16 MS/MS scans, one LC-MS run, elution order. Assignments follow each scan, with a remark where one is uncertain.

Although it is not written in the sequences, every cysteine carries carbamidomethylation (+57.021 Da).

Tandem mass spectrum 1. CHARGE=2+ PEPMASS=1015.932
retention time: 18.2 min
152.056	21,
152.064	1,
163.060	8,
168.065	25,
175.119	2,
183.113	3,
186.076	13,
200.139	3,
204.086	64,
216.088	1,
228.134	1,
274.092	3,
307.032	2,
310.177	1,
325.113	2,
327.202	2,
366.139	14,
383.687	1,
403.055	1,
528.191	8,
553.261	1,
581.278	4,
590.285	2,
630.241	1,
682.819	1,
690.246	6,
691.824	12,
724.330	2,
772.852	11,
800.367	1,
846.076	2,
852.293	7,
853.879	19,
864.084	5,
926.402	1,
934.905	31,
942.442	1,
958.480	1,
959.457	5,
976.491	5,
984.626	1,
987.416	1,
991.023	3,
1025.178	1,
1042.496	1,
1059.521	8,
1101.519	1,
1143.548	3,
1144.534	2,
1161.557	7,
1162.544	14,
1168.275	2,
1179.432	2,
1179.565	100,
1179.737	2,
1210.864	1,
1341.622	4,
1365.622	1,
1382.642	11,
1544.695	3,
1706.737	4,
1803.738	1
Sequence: QVVEN(HexNAc2Hex3Fuc1)M(ox)TR (prob. 0.90)
Formula: C79H135N15O44S; Calculated mass: 2029.8508 Da; Bonds covered: 3 of 7; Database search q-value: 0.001
Peak identities:
HexNAc	204.086
HexNAc-2H2O	168.065
HexHexNAc	366.139
HexNAc-H2O	186.076
Y2+Fuc++	772.852
Hex2HexNAc	528.191
Y1+Fuc	1341.622
Y2+Fuc	1544.695
a(2)	200.139
y(1)	175.119
b(3)	327.202
b(3)-NH3	310.177
b(2)	228.134
b(5)-NH3	553.261
b(7)-H2O	800.367

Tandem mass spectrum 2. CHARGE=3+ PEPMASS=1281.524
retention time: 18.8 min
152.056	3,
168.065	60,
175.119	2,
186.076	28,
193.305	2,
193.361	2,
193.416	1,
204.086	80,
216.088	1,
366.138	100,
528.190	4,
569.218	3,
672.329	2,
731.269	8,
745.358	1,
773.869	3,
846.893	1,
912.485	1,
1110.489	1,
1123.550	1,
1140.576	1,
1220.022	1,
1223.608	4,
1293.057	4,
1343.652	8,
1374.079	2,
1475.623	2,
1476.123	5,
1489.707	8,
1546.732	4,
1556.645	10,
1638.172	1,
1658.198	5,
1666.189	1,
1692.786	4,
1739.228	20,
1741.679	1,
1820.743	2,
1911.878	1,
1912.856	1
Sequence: NN(HexNAc7Hex7Fuc1)HTASILDR (prob. 0.90)
Formula: C150H248N24O91; Calculated mass: 3841.5516 Da; Bonds covered: 2 of 9; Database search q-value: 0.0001
Peak identities:
HexHexNAc	366.138
HexNAc	204.086
HexNAc-2H2O	168.065
HexNAc-H2O	186.076
Y1	1343.652
Y1+Fuc	1489.707
Y2+Fuc	1692.786
Y2	1546.732
Hex2HexNAc	528.190
Y2++	773.869
Y1++	672.329
y(1)	175.119
Y0	1140.576
Y1+Fuc++	745.358
Y2+Fuc++	846.893
y(8)	912.485

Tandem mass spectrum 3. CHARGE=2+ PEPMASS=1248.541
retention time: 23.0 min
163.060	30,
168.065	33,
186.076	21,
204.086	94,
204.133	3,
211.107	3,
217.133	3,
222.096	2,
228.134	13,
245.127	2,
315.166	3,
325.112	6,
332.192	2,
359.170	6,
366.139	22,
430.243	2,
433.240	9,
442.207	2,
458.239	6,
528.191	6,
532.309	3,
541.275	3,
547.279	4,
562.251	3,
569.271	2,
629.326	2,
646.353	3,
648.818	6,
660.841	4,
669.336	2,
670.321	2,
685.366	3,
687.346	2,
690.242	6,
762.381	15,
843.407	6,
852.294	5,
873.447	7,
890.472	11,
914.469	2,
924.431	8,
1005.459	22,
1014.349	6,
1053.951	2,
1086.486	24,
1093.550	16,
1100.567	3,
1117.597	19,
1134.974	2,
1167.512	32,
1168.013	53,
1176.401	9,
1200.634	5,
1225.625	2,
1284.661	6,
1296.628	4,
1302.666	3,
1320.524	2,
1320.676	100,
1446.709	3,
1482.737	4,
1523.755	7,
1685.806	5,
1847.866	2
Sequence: VQPFN(HexNAc2Hex6)VTQGK (prob. 0.90)
Formula: C102H166N16O55; Calculated mass: 2495.0684 Da; Bonds covered: 6 of 9; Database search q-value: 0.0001
Peak identities:
Y1	1320.676
HexNAc	204.086
HexNAc-2H2O	168.065
HexHexNAc	366.139
Y5++	1005.459
HexNAc-H2O	186.076
Y0	1117.597
Y2++	762.381
b(2)	228.134
y(8)	890.472
y(4)	433.240
Y4++	924.431
y(8)-NH3	873.447
Y2	1523.755
Hex2HexNAc	528.191
internal-PFN	359.170
internal-PFNV	458.239
Y3++	843.407
Y3	1685.806
Y1++	660.841
b(2)-NH3	211.107
y(2)	204.133
y(3)-NH3	315.166
y(5)	532.309
internal-PF-CO	217.133
b(6)	685.366
y(6)	646.353
b(5)-NH3	569.271
y(3)	332.192
Y4	1847.866
internal-PFNVTQ	687.346
b(8)	914.469
y(6)-NH3	629.326
internal-PF	245.127

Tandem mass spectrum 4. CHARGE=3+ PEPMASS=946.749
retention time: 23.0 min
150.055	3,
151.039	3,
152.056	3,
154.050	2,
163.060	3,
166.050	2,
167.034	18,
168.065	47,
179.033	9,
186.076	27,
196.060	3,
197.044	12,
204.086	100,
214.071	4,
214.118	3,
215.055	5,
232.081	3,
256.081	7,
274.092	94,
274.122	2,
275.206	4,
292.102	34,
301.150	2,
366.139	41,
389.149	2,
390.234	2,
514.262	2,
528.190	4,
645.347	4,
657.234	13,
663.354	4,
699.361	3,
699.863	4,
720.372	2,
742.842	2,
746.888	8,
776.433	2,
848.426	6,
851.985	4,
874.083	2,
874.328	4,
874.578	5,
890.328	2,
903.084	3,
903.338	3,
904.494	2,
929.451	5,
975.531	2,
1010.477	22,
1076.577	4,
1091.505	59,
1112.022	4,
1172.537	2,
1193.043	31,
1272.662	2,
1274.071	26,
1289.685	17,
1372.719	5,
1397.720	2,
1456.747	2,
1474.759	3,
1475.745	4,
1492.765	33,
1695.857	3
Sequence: N(HexNAc3Hex4NeuAc1)VTAQICIDKK (prob. 0.90)
Formula: C113H192N20O61S; Calculated mass: 2837.2258 Da; Bonds covered: 7 of 10; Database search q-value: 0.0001
Peak identities:
HexNAc	204.086
NeuAc-H2O	274.092
Y5++	1091.505
HexNAc-2H2O	168.065
HexHexNAc	366.139
NeuAc	292.102
Y1	1492.765
HexNAc-H2O	186.076
Y4++	1010.477
Y0	1289.685
HexHexNAcNeuAc	657.234
Y1++	746.888
Y2++	848.426
Y3++	929.451
y(9)	1076.577
y(5)	663.354
Hex2HexNAc	528.190
y(5)-H2O	645.347
y(2)	275.206
b(2)	214.118
Y2	1695.857
b(5)	514.262
y(3)	390.234
y(6)	776.433
y(7)	904.494
y(8)	975.531
internal-IC	274.122
internal-CID	389.149
internal-TAQ	301.150

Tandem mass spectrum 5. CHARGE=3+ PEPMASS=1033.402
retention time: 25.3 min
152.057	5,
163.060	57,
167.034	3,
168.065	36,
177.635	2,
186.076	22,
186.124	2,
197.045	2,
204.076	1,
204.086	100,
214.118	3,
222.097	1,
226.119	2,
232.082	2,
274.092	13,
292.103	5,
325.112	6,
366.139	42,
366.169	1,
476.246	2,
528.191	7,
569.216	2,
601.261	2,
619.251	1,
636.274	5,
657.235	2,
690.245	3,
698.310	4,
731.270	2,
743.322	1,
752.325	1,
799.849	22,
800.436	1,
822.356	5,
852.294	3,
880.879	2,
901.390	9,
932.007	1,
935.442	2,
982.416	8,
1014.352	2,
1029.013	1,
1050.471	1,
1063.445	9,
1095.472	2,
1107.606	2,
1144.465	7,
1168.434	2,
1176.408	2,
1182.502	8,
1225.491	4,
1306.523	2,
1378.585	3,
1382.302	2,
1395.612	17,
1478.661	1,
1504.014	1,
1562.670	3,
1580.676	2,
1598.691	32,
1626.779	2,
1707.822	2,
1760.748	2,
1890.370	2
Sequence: NVSCLWCNTNK, glycosylated (about 1703 Da of glycan, composition uncertain) (prob. 0.90)
Peak identities:
HexNAc	204.086
HexHexNAc	366.139
HexNAc-2H2O	168.065
Y1	1598.691
HexNAc-H2O	186.076
Y1++	799.849
Y0	1395.612
Y4++	1063.445
Y2++	901.390
Y3++	982.416
y(9)	1182.502
Hex2HexNAc	528.191
Y5++	1144.465
y(5)	636.274
y(6)	822.356
Y0++	698.310
b(2)	214.118
y(4)	476.246
a(2)	186.124
y(8)	1095.472
y(7)	935.442
Y2+++	601.261
b(6)-NH3	743.322
y(5)-NH3	619.251

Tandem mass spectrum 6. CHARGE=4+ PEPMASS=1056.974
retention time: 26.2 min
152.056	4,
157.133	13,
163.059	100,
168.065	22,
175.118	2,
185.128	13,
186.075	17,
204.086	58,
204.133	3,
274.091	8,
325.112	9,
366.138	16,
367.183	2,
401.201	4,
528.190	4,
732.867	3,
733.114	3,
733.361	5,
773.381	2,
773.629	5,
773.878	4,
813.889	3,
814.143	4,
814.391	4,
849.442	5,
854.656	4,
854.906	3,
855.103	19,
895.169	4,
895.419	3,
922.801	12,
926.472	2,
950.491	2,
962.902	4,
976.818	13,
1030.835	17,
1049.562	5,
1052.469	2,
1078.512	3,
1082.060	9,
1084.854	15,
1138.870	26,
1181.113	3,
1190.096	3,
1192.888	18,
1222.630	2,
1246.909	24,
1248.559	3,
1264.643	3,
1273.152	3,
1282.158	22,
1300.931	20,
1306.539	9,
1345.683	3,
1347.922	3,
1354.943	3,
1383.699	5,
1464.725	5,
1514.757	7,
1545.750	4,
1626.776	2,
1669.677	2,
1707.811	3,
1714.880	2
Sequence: IATDPTIHTVPEGRPVNVCVGK plus an N-glycan near 1865 Da; its composition is open (prob. 0.90)
Peak identities:
HexNAc	204.086
Y1++	1282.158
HexNAc-2H2O	168.065
Y1+++	855.103
HexNAc-H2O	186.075
Y4+++	1030.835
HexHexNAc	366.138
Y5+++	1084.854
Y3+++	976.818
b(2)	185.128
a(2)	157.133
Y2+++	922.801
Y3++++ 2nd isotope	733.361
b(8)	849.442
Y4++++ isotope	773.629
Y3++	1464.725
Y2++	1383.699
b(10)	1049.562
Y4++	1545.750
b(4)	401.201
Y4++++ 2nd isotope	773.878
Y5++++ isotope	814.143
Hex2HexNAc	528.190
Y5++++ 2nd isotope	814.391
Y3++++ isotope	733.114
Y3++++	732.867
y(2)	204.133
Y5++++	813.889
Y5++	1626.776
Y4++++	773.381
b(9)	950.491

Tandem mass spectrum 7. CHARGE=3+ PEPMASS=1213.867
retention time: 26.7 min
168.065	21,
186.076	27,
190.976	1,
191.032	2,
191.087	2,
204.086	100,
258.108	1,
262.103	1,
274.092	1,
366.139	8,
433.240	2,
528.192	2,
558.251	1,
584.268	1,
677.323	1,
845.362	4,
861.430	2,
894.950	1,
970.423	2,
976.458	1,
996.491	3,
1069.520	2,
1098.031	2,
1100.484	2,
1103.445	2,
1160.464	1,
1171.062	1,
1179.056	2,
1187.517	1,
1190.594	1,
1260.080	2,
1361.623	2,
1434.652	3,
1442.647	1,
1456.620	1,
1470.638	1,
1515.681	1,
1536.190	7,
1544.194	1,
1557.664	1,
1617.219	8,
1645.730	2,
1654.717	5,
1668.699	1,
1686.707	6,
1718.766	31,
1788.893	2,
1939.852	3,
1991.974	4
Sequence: KQLN(HexNAc6Hex3Fuc1)DTLDAIEDGTQK (prob. 0.90)
Formula: C146H243N27O79; Calculated mass: 3638.5827 Da; Bonds covered: 4 of 15; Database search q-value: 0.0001
Peak identities:
HexNAc	204.086
HexNAc-H2O	186.076
HexNAc-2H2O	168.065
HexHexNAc	366.139
Y1	1991.974
Y1++	996.491
y(4)	433.240
Y4++	1260.080
Y3++	1179.056
Y2++	1098.031
y(8)	861.430
Hex2HexNAc	528.192
Y0	1788.893
Y1+Fuc++	1069.520
Y0++	894.950
y(9)	976.458
y(11)	1190.594
Y2+Fuc++	1171.062

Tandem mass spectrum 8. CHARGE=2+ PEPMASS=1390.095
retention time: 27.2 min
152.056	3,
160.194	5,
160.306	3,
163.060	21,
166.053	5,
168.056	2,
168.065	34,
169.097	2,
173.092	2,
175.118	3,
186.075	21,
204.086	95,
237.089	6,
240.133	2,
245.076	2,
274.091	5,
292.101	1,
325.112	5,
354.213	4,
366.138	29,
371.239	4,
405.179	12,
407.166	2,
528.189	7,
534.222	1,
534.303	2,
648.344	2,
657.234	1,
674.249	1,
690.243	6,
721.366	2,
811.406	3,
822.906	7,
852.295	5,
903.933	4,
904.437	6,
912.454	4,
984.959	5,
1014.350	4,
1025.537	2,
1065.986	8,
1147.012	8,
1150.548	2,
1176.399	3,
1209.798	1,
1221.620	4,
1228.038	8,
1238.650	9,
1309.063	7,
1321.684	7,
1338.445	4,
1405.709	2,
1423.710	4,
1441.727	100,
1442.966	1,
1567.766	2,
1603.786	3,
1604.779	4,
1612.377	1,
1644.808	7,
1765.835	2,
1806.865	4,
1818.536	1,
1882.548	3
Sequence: VNITYNYPVR, glycosylated (about 1541 Da of glycan, composition uncertain) (prob. 0.90)
Peak identities:
Y1	1441.727
HexNAc	204.086
HexNAc-2H2O	168.065
HexHexNAc	366.138
HexNAc-H2O	186.075
Y0	1238.650
Y5++	1065.986
Y2	1644.808
Hex2HexNAc	528.189
Y2++	822.906
Y3++ isotope	904.437
Y4++	984.959
y(7)	912.454
Y3++	903.933
y(3)	371.239
Y3	1806.865
y(3)-NH3	354.213
y(1)	175.118
y(6)	811.406
Y1++	721.366
y(5)	648.344
y(8)	1025.537
y(4)	534.303

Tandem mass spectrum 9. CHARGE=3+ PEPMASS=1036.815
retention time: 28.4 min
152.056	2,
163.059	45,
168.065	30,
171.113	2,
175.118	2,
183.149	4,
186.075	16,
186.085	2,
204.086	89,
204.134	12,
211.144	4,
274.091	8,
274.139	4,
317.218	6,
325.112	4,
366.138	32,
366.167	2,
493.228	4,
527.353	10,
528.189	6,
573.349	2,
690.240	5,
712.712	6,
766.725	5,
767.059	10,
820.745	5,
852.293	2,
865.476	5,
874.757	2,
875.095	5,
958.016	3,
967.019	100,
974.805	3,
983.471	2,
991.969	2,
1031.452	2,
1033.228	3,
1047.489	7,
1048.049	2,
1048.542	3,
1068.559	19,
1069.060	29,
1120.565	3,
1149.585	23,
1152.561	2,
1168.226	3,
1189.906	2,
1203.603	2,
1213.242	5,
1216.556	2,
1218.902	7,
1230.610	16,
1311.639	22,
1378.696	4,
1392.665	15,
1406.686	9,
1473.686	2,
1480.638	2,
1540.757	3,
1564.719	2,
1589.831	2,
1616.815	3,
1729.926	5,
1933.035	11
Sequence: RGVFITN(HexNAc2Hex6)ETGQPLIGK (prob. 0.90)
Formula: C129H214N24O63; Calculated mass: 3107.4280 Da; Bonds covered: 4 of 15; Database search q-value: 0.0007
Peak identities:
Y1++	967.019
HexNAc	204.086
HexHexNAc	366.138
HexNAc-2H2O	168.065
Y2++ isotope	1069.060
Y3++	1149.585
Y5++	1311.639
Y2++	1068.559
HexNAc-H2O	186.075
Y4++	1230.610
y(2)	204.134
Y1	1933.035
Y3+++ isotope	767.059
y(5)	527.353
Hex2HexNAc	528.189
y(3)	317.218
Y2+++	712.712
Y0++	865.476
Y4+++	820.745
Y3+++	766.725
Y5+++ isotope	875.095
internal-PL-CO	183.149
internal-PL	211.144
Y5+++	874.757
internal-IG	171.113
b(11)	1203.603
internal-GQ	186.085
b(5)	573.349

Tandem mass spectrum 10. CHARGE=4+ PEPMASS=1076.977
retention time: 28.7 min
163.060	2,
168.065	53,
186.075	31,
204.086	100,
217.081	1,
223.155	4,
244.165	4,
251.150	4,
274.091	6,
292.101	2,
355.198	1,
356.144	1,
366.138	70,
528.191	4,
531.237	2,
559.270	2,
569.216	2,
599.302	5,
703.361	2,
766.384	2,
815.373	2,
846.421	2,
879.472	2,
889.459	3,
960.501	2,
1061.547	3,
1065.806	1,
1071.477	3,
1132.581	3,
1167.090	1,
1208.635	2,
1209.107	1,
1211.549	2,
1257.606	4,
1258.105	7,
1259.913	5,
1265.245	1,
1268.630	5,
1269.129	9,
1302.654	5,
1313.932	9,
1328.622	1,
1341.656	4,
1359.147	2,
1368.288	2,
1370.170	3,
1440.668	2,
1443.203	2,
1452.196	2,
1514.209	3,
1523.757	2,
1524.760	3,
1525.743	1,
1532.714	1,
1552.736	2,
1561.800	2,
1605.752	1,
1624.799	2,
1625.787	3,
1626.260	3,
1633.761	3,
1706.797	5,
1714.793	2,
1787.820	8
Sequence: HIWSLEISNKPNVSEPEEPK, glycosylated (about 1972 Da of glycan, composition uncertain) (prob. 0.90)
Peak identities:
HexNAc	204.086
HexHexNAc	366.138
HexNAc-2H2O	168.065
HexNAc-H2O	186.075
Y1++ isotope	1269.129
Y1++	1268.630
y(5)	599.302
a(2)	223.155
Y1+Fuc++	1341.656
y(2)	244.165
Hex2HexNAc	528.191
b(2)	251.150
Y2++	1370.170
b(6)	766.384
Y2+Fuc++	1443.203
b(10)	1208.635
y(7)	815.373
b(7)	879.472
Y0++	1167.090
internal-SE	217.081
internal-EPE	356.144
y(3)-H2O	355.198

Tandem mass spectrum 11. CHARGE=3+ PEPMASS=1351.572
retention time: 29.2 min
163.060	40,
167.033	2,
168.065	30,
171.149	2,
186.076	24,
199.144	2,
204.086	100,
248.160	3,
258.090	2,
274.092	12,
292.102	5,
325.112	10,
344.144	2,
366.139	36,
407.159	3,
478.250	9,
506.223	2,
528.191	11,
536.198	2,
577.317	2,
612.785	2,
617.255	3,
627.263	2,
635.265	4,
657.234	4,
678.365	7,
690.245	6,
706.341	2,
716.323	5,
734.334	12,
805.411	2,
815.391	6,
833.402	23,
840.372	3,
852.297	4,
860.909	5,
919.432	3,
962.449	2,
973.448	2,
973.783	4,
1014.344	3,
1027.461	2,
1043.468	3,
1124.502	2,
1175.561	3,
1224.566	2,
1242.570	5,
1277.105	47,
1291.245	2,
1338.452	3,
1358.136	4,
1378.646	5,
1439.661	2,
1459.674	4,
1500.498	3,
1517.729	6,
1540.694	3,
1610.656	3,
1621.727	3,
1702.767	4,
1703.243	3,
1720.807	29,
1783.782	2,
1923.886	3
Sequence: VVGSFDEVPPTSDENVTVTETK, glycosylated (about 1703 Da of glycan, composition uncertain) (prob. 0.90)
Peak identities:
HexNAc	204.086
Y1++	1277.105
HexHexNAc	366.139
HexNAc-2H2O	168.065
HexNAc-H2O	186.076
b(8)	833.402
b(7)	734.334
Hex2HexNAc	528.191
y(4)	478.250
y(6)	678.365
y(14)	1517.729
b(8)-H2O	815.391
Y2++	1378.646
b(7)-H2O	716.323
Y3+++ isotope	973.783
Y4++	1540.694
Y2+++	919.432
y(2)	248.160
Y0++	1175.561
Y5++	1621.727
Y3+++	973.448
b(2)	199.144
a(2)	171.149
internal-DEV	344.144
a(8)	805.411
a(7)	706.341
Y4+++	1027.461
y(5)	577.317
internal-PPTSDE	627.263

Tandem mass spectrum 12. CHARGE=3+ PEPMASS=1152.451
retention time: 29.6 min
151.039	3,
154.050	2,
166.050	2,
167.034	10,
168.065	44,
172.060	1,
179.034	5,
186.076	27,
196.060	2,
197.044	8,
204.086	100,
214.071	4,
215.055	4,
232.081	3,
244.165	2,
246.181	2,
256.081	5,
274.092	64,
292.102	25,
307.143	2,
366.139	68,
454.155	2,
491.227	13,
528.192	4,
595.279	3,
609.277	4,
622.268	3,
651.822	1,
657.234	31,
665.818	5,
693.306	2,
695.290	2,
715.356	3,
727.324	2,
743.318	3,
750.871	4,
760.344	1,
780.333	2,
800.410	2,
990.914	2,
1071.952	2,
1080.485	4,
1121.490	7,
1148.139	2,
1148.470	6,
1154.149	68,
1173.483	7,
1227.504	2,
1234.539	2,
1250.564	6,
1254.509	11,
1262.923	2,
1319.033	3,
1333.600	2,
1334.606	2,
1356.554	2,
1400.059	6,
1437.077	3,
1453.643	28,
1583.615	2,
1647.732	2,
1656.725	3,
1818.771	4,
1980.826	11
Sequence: LGN(HexNAc4Hex5NeuAc2)WSAMPSCK (prob. 0.90)
Formula: C137H219N21O77S2; Calculated mass: 3454.3308 Da; Bonds covered: 5 of 10; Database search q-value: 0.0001
Peak identities:
HexNAc	204.086
HexHexNAc	366.139
NeuAc-H2O	274.092
HexNAc-2H2O	168.065
HexHexNAcNeuAc	657.234
Y1	1453.643
HexNAc-H2O	186.076
NeuAc	292.102
y(4)	491.227
Y4	1980.826
Y0	1250.564
Y3	1818.771
Hex2HexNAc	528.192
Y2	1656.725
b(7)-NH3	743.318
y(5)	622.268
Y5++	1071.952
Y4++	990.914
y(7)	780.333
Y1++	727.324
y(6)	693.306
y(2)	307.143
b(7)	760.344

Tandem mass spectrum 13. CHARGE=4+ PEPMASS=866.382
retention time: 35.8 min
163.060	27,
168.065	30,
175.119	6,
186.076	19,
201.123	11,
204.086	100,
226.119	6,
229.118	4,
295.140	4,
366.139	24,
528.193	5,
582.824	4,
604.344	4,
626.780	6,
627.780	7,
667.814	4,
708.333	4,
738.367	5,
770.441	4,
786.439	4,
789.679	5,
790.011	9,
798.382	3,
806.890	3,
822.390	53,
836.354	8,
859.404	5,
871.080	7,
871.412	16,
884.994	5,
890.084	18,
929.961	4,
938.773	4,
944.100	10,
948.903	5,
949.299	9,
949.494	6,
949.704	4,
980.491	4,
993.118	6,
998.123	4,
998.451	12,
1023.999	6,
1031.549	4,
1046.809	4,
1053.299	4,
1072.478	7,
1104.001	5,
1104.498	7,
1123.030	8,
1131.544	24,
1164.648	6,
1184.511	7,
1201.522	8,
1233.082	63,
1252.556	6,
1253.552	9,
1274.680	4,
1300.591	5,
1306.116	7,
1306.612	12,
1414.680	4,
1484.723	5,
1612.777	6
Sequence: TN(HexNAc2Hex4Fuc1)STFVQALVEHVKEECDR (prob. 0.90)
Formula: C141H228N30O68S; Calculated mass: 3461.5026 Da; Bonds covered: 10 of 18; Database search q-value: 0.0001
Peak identities:
HexNAc	204.086
Y1++	1233.082
Y1+++	822.390
HexNAc-2H2O	168.065
HexHexNAc	366.139
Y0++	1131.544
HexNAc-H2O	186.076
Y2+++	890.084
Y1+Fuc+++ isotope	871.412
Y1+Fuc++ isotope	1306.612
Y4+++ isotope	998.451
internal-VE-CO	201.123
Y3+++	944.100
y(6)	836.354
y(9)	1201.522
Y1+Fuc+++	871.080
y(8)	1072.478
Y1+Fuc++	1306.116
y(9)-NH3	1184.511
y(17)++	1023.999
y(13)	1612.777
y(1)	175.119
Hex2HexNAc	528.193
y(12)	1484.723
y(10)	1300.591
Y4+++	998.123
y(16)++	980.491
Y2+Fuc+++	938.773
y(15)++	929.961
Y3++++	708.333
internal-VE	229.118
Y2++++	667.814
y(13)-NH3++	798.382
y(13)++	806.890

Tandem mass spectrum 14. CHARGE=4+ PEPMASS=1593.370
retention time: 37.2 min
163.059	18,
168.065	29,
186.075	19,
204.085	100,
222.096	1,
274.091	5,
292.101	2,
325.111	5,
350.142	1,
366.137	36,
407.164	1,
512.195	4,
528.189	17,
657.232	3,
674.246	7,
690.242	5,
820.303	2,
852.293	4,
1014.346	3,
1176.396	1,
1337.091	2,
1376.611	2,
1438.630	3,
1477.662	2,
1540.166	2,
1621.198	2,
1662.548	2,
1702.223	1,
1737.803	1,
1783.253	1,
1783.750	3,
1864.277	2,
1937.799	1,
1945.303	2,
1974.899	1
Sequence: no peptide assigned

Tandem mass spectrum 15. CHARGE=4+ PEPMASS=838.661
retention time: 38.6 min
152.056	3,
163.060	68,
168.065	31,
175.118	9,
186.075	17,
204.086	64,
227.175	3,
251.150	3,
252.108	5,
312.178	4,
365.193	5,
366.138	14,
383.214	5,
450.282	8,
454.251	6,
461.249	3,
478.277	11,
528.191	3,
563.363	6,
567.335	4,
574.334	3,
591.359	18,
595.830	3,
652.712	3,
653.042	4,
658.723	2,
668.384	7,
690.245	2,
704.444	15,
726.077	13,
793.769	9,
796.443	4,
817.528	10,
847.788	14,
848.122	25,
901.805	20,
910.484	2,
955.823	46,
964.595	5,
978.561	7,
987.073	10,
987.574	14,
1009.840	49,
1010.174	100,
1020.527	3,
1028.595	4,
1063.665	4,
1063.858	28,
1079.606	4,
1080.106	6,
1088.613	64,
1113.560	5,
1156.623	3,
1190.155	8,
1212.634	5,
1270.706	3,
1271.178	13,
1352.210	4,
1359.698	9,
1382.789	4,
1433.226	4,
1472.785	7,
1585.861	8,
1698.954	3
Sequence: ILNHLLLFVN(HexNAc2Hex6)QTLAAHR (prob. 0.90)
Formula: C143H235N29O62; Calculated mass: 3350.6127 Da; Bonds covered: 14 of 16; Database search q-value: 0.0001
Peak identities:
HexNAc	204.086
Y1++	1088.613
Y5+++	955.823
HexNAc-2H2O	168.065
Y3+++ isotope	848.122
Y4+++	901.805
b(5)	591.359
HexNAc-H2O	186.075
b(6)	704.444
HexHexNAc	366.138
Y3+++	847.788
Y0++ isotope	987.574
Y3++	1271.178
Y1+++	726.077
b(4)	478.277
Y0++	987.073
b(7)	817.528
Y2+++	793.769
y(1)	175.118
a(4)	450.282
Y2++	1190.155
y(6)	668.384
y(4)	454.251
a(5)	563.363
internal-LNH	365.193
b(8)	964.595
y(3)	383.214
internal-NH	252.108
Y4++	1352.210
y(7)	796.443
y(2)	312.178
Y5++	1433.226
b(9)	1063.665
y(12)	1382.789
y(5)	567.335
y(10)	1156.623
Hex2HexNAc	528.191
internal-HL	251.150
b(2)	227.175
b(4)-NH3	461.249
b(5)-NH3	574.334
y(8)	910.484

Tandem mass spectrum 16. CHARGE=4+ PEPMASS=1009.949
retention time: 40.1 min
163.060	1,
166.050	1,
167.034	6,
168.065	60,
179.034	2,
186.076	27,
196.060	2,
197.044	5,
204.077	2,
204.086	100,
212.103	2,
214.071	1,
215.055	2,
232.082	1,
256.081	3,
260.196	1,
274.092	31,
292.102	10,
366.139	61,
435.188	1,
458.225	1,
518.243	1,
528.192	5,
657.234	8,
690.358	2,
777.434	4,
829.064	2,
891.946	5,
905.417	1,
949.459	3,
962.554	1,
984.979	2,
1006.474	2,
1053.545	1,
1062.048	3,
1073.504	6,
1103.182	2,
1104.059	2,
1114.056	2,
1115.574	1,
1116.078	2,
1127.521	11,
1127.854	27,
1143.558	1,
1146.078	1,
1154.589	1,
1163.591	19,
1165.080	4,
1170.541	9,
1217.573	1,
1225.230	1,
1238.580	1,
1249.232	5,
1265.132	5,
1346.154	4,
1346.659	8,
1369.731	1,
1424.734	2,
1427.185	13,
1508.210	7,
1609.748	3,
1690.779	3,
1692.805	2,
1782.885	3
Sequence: unknown

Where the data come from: Proteins were subjected to digestion with trypsin. Fragmentation = HCD.